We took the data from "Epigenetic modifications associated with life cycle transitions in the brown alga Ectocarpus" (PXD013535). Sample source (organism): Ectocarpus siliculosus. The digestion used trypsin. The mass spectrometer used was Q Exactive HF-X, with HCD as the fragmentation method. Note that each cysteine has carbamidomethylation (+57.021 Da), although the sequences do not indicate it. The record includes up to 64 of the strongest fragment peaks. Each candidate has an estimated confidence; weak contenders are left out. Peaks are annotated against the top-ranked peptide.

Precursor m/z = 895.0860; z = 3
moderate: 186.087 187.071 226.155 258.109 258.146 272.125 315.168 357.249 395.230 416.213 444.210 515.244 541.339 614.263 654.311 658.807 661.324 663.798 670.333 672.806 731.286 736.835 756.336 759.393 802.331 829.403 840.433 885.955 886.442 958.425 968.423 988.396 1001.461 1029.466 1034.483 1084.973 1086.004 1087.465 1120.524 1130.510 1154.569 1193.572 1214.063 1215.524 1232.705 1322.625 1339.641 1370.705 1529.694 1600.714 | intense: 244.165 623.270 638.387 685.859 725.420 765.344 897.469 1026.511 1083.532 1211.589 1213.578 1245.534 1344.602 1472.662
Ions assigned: y2 +PK = 244.17, y3 +L = 357.25, y5 +PS = 541.34, y6 +P = 638.39, y7 +S = 725.42, y9 +GD = 897.47, y10 +E = 1026.51, y11 +G = 1083.53, y12 +A = 1154.57, y13 +G = 1211.59, y14 +Q = 1339.64, y14++ = 670.33, y21++ = 1034.48, y23++ +AT = 1120.52, b3 +SGL = 258.15, b4 +G = 315.17, b5 +E = 444.21, b6 +A = 515.24, b10 = 886.44, b11 +D = 1001.46, b12 +E = 1130.51, b13 +D = 1245.53, b13++ = 623.27, b14 +V = 1344.60, b14++ = 672.81, b15 +Q = 1472.66, b15++ = 736.84, b16 +G = 1529.69, b16++ = 765.34, b17 +A = 1600.71, y2-H2O = 226.16, y13-H2O = 1193.57, y14-NH3 = 1322.63, y14-H2O++ = 661.32, b13-H2O++ = 614.26, b14-H2O++ = 663.80, b16-H2O++ = 756.34, a5 = 416.21, QG internal = 186.09, GE internal = 187.07, GEA internal = 258.11, PPSL internal = 395.23
Shortlist:
* SGLGEATGRGDEDVQGAGEGDSPPSLPK [very strong, 99%]
Mods: none
Chemical formula: C109H175N33O46
Theoretical neutral mass: 2682.2369 Da
Mass error: -0.3 ppm
Backbone bonds with an ion: 20 of 27
Source protein: Uncharacterized protein (Esi_0063_0082, D7G5A1)
Neutral mass: 2682.236 Da